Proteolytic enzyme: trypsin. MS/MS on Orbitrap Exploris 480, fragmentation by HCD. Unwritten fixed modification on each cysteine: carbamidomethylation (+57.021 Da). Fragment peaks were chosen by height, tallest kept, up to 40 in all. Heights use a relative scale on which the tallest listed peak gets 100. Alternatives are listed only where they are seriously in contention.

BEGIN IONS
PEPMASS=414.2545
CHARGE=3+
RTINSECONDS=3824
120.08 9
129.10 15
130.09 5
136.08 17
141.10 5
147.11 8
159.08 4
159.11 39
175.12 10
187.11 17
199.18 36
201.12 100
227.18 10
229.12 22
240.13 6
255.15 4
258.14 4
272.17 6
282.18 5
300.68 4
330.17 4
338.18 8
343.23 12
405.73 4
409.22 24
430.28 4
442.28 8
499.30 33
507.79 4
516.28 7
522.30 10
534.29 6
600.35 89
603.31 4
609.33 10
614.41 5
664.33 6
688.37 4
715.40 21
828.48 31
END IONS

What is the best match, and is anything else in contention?
LLSVIDEKPVK
Assignment confidence: 0.99

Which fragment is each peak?
129.10 = y1-H2O, 130.09 = y1-NH3, 147.11 = y1, 199.18 = a2, 227.18 = b2, 343.23 = y3, 507.79 = y9(2+), 715.40 = y6, 828.48 = y7
Further peaks fit a co-eluting peptide: EKYIPSLAYR, charge 3, m/z 413.90; its peaks: 175.12 = y1, 258.14 = b2, 338.18 = y2, 409.22 = y3, 522.30 = y4, 534.29 = b4, 609.33 = y5